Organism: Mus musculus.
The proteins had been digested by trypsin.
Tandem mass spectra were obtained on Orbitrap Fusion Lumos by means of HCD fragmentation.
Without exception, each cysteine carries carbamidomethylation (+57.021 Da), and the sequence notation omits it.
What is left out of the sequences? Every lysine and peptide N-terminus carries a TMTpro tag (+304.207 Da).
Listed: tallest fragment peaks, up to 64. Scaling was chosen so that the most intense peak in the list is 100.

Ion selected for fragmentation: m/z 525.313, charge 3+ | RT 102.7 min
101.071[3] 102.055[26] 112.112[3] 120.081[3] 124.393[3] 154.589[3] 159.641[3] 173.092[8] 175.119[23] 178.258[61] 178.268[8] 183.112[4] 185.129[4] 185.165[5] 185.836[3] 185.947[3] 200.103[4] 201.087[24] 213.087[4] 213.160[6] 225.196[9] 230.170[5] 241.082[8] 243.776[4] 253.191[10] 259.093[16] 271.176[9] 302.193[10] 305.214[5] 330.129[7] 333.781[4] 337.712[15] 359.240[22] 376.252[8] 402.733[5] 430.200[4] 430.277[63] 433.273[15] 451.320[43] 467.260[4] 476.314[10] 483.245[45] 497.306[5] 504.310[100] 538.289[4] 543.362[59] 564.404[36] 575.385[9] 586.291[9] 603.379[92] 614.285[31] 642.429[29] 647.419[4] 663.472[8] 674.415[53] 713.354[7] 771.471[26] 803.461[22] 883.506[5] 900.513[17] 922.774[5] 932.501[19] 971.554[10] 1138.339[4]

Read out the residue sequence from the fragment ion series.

A neutral mass of 1572.917 Da follows from the precursor at m/z 525.313 with charge 3+.

y series (read from the C-terminus; start 19.018, water plus a proton):
y1 175.119: +156.101 = R
y3 359.240: +184.121 = perhaps A + L/I (order unknown)
y4 430.277: +71.037 = A
y5 543.362: +113.085 = L/I
y6 642.429: +99.067 = V
y7 771.471: +129.042 = E
y8 900.513: +129.042 = E
y9 971.554: +71.041 = A
Final y -> MH+: 602.37 = a gap of unknown composition

Beginning at a proton (1.007), read the b ions from the N-terminus:
b1 376.252: +375.245 = A with the terminal +304.21
b2 433.273: +57.021 = G
b3 504.310: +71.037 = A
b4 603.379: +99.069 = V
b5 674.415: +71.036 = A
b6 803.461: +129.046 = E
b7 932.501: +129.040 = E

These steps get as far as AGAVAEEVLA(184.121 Da)R, leaving the gaps open. L = Leu or Ile.

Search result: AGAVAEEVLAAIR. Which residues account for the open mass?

The gap of 184.121 is AI, calculated 184.121.
The peptide's calculated mass is 1572.916 Da.

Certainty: 99%
Identified fragments:
mz,ion
102.055,E immonium
173.092,AE-CO internal
175.119,y1
185.129,LA internal
185.165,VL-CO internal
201.087,AE internal
213.160,VL internal
241.082,EE-H2O internal
259.093,EE internal
271.176,y2-NH3
305.214,intact tag
330.129,AEE internal
359.240,y3
376.252,b1
430.277,y4
433.273,b2
476.314,a3
504.310,b3
543.362,y5
575.385,a4
603.379,b4
642.429,y6
674.415,b5
771.471,y7
803.461,b6
900.513,y8
932.501,b7
971.554,y9